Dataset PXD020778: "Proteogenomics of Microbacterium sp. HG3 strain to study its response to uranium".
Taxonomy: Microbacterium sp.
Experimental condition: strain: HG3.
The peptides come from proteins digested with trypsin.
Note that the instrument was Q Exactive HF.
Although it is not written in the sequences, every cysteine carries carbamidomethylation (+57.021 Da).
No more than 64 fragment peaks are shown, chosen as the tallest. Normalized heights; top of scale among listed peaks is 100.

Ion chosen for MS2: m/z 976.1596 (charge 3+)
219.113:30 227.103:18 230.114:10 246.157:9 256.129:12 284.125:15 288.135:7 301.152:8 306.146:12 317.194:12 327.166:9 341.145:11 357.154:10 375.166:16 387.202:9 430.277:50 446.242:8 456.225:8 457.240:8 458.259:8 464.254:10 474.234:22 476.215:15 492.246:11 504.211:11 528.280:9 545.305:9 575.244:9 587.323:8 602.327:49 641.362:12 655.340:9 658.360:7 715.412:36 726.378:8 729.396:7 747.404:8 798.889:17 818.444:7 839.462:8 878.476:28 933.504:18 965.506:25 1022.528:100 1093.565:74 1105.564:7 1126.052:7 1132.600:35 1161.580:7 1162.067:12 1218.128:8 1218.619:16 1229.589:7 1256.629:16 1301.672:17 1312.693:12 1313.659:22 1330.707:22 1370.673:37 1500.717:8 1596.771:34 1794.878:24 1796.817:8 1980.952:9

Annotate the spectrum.
246.157: y2; 317.194: y3; 430.277: y4; 545.305: y5; 602.327: y6; 715.412: y7; 878.476: y8; 965.506: y9; 1022.528: y10; 1093.565: y11; 1256.629: y12; 1313.659: y13; 1370.673: y14; 1596.771: y16; 798.889: y16^2; 1794.878: y18; 1980.952: y20; 1126.052: y23^2; 1161.580: y24^2; 1218.128: y25^2; 219.113: b2; 306.146: b3; 492.246: b5; 747.404: b8; 818.444: b9; 1132.600: b12; 1330.707: b14; 528.280: y5-NH3; 288.135: b3-H2O; 375.166: b4-H2O; 474.234: b5-H2O; 587.323: b6-H2O; 658.360: b7-H2O; 729.396: b8-H2O; 1312.693: b14-H2O; 464.254: a5; 227.103: internal EP; 284.125: internal GEP; 341.145: internal PEGG; 504.211: internal PEGGY; 575.244: internal PEGGYA; 1218.619: y25^2 iso1

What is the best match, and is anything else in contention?
FASSVLAAAKGEPTPEGGYAGSYIGDLAAR [confident, 99%]

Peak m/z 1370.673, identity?
The peak at m/z 1370.673 belongs to y14, i.e. the last 14 residues (GGYAGSYIGDLAAR), charge 1+.

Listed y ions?
y2, y3, y4, y5, y6, y7, y8, y9, y10, y11, y12, y13, y14, y16, y18, y20, y23, y24 and y25.